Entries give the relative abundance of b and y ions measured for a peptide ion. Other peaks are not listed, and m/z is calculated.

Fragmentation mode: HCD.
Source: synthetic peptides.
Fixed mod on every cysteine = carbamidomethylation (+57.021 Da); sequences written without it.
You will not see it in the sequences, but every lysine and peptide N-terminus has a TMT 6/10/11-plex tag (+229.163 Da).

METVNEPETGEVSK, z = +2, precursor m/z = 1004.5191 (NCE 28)
- m/z: 361.211, ab: 21, annotation: b1
- m/z: 376.276, ab: 22, annotation: y1
- m/z: 463.308, ab: 34, annotation: y2
- m/z: 490.253, ab: 36, annotation: b2
- m/z: 538.295, ab: 1, annotation: y8^2
- m/z: 562.376, ab: 23, annotation: y3
- m/z: 591.301, ab: 26, annotation: b3
- m/z: 690.369, ab: 44, annotation: b4
- m/z: 748.440, ab: 15, annotation: y5
- m/z: 804.412, ab: 25, annotation: b5
- m/z: 849.488, ab: 21, annotation: y6
- m/z: 933.455, ab: 100, annotation: b6
- m/z: 978.531, ab: 4, annotation: y7
- m/z: 1030.508, ab: 2, annotation: b7
- m/z: 1075.583, ab: 99, annotation: y8
- m/z: 1159.550, ab: 11, annotation: b8
- m/z: 1204.626, ab: 13, annotation: y9
- m/z: 1260.598, ab: 5, annotation: b9
- m/z: 1317.619, ab: 2, annotation: b10
- m/z: 1318.669, ab: 26, annotation: y10
- m/z: 1417.737, ab: 8, annotation: y11
- m/z: 1446.662, ab: 7, annotation: b11
- m/z: 1518.785, ab: 10, annotation: y12
- m/z: 1545.730, ab: 6, annotation: b12
- m/z: 1632.762, ab: 3, annotation: b13
- m/z: 1647.828, ab: 4, annotation: y13

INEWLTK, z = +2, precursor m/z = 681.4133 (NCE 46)
- m/z: 343.254, ab: 57, annotation: b1
- m/z: 376.276, ab: 50, annotation: y1
- m/z: 457.297, ab: 62, annotation: b2
- m/z: 477.323, ab: 57, annotation: y2
- m/z: 586.340, ab: 100, annotation: b3
- m/z: 590.407, ab: 28, annotation: y3
- m/z: 772.419, ab: 31, annotation: b4
- m/z: 776.487, ab: 11, annotation: y4
- m/z: 885.503, ab: 10, annotation: b5
- m/z: 905.529, ab: 3, annotation: y5
- m/z: 986.551, ab: 3, annotation: b6
- m/z: 1019.572, ab: 5, annotation: y6

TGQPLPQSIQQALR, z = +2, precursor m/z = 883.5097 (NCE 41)
- m/z: 175.119, ab: 42, annotation: y1
- m/z: 288.203, ab: 6, annotation: y2
- m/z: 331.218, ab: 31, annotation: b1
- m/z: 359.240, ab: 9, annotation: y3
- m/z: 388.239, ab: 48, annotation: b2
- m/z: 472.270, ab: 3, annotation: y8^2
- m/z: 487.299, ab: 10, annotation: y4
- m/z: 516.298, ab: 100, annotation: b3
- m/z: 520.796, ab: 1, annotation: y9^2
- m/z: 613.351, ab: 13, annotation: b4
- m/z: 615.357, ab: 7, annotation: y5
- m/z: 726.435, ab: 38, annotation: b5
- m/z: 728.441, ab: 4, annotation: y6
- m/z: 815.473, ab: 8, annotation: y7
- m/z: 943.532, ab: 4, annotation: y8
- m/z: 951.546, ab: 4, annotation: b7
- m/z: 1038.578, ab: 4, annotation: b8
- m/z: 1040.585, ab: 28, annotation: y9
- m/z: 1151.662, ab: 1, annotation: b9
- m/z: 1153.669, ab: 4, annotation: y10
- m/z: 1250.722, ab: 24, annotation: y11
- m/z: 1279.721, ab: 1, annotation: b10
- m/z: 1378.780, ab: 1, annotation: y12
- m/z: 1435.802, ab: 6, annotation: y13
- m/z: 1591.901, ab: 2, annotation: b13

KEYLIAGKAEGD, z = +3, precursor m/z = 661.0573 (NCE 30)
- m/z: 294.218, ab: 8, annotation: b1^2
- m/z: 358.739, ab: 32, annotation: b2^2
- m/z: 438.735, ab: 8, annotation: y7^2
- m/z: 440.271, ab: 44, annotation: b3^2
- m/z: 496.813, ab: 100, annotation: b4^2
- m/z: 553.355, ab: 80, annotation: b5^2
- m/z: 588.873, ab: 60, annotation: b6^2
- m/z: 617.384, ab: 28, annotation: b7^2
- m/z: 633.351, ab: 12, annotation: y10^2
- m/z: 748.404, ab: 8, annotation: y5
- m/z: 796.013, ab: 4, annotation: b8^2
- m/z: 805.425, ab: 40, annotation: y6
- m/z: 876.462, ab: 60, annotation: y7
- m/z: 989.547, ab: 20, annotation: y8
- m/z: 992.618, ab: 8, annotation: b4
- m/z: 1102.631, ab: 8, annotation: y9